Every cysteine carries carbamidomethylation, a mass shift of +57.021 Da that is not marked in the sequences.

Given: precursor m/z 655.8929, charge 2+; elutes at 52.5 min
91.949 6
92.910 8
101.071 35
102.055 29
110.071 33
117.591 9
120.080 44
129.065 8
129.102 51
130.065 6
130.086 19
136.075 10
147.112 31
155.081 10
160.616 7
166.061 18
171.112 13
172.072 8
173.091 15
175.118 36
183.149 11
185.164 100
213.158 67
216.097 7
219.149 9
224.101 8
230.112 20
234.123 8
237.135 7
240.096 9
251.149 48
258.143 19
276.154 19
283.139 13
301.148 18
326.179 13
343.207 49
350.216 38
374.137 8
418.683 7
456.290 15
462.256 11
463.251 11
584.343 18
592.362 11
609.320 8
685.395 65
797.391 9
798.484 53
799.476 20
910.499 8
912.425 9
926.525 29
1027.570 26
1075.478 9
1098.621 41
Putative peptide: LVATQLTQLPAR (confidence 99%)
Modified residues: none; Intensity explained: 48%; Cleavages seen: 7 of 11; Source protein: Nicotinate phosphoribosyltransferase (pncB, A0A0K2GH92); Residues: 404-415; Taxon: Nitrospira moscoviensis; Residues whose order the peaks leave open: L1-V2, A3-Q5, P10-A11
Fragment annotation: 101.071 -> imm. Q, 155.081 -> internal AT-H2O, 171.112 -> internal VA, 173.091 -> internal AT, 175.118 -> y1, 185.164 -> a2, 213.158 -> b2, 230.112 -> internal TQ, 283.139 -> internal ATQ-H2O, 301.148 -> internal ATQ, 326.179 -> y3-NH3, 343.207 -> y3, 456.290 -> y4, 584.343 -> y5, 685.395 -> y6, 798.484 -> y7, 1098.621 -> y10

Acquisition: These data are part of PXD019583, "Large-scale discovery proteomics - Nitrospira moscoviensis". The analysed material came from Nitrospira moscoviensis. Sample conditions: run type: fraction series; strain: M-1; genome: NZ_CP011801.1; material: cells; medium: NOB mineral salts medium with nitrite; setting: membrane bioreactor, steady state; extract: soluble protein fraction, high pH reversed-phase fractionated; fraction: high pH fraction 6. Enzyme used for proteolysis: trypsin. Analysis was carried out on Q Exactive.